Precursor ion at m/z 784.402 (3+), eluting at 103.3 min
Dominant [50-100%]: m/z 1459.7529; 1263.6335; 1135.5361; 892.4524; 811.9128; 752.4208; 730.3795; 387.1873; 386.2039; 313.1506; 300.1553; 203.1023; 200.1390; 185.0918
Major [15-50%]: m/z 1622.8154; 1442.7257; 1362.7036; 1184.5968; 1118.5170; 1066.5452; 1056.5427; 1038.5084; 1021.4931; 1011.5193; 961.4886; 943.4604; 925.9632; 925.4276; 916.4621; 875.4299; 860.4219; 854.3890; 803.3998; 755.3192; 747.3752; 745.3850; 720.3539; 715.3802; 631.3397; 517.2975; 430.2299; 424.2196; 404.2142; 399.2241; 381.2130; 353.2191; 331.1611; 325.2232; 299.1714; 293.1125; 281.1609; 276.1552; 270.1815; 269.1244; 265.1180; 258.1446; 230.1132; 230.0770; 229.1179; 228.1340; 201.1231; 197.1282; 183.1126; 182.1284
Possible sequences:
* TTQVAVEYPVKNEFNNIQEK (0.99)
Modifications: none | Formula: C104H163N27O35 | Monoisotopic mass: 2350.1805 Da | Backbone bonds with an ion: 15 of 19 | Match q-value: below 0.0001 | Organism: Chlorobaculum tepidum | Precursor neutral mass: 2350.184 Da
Peak labels: {"185.0918": "b2-H2O", "197.1282": "internal PV", "200.1390": "internal QV-CO", "201.1231": "internal VE-CO", "203.1023": "b2", "228.1340": "internal QV", "229.1179": "internal VE", "230.1132": "internal TQ", "258.1446": "y2-H2O", "265.1180": "internal EY-CO", "270.1815": "internal VAV", "276.1552": "y2", "293.1125": "internal EY", "299.1714": "internal QVA", "300.1553": "internal AVE", "313.1506": "b3-H2O", "325.2232": "internal PVK", "331.1611": "b3", "386.2039": "y3-H2O", "387.1873": "y3-NH3", "399.2241": "internal VAVE", "404.2142": "y3", "430.2299": "b4", "517.2975": "y4", "631.3397": "y5", "715.3802": "internal PVKNEF", "730.3795": "b13^2+", "745.3850": "y6", "803.3998": "y13-NH3^2+", "811.9128": "y13^2+", "925.9632": "y15^2+", "961.4886": "y16^2+", "1021.4931": "y8", "1066.5452": "y18-NH3^2+", "1118.5170": "y9-NH3", "1135.5361": "y9", "1263.6335": "y10", "1362.7036": "y11", "1442.7257": "b13-NH3", "1459.7529": "b13", "1622.8154": "y13"}

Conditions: The sample is from Chlorobaculum tepidum TLS. Sample details: material: whole cell lysate; time: 20 hours post incubation. Proteins were proteolysed with trypsin. These are HCD spectra.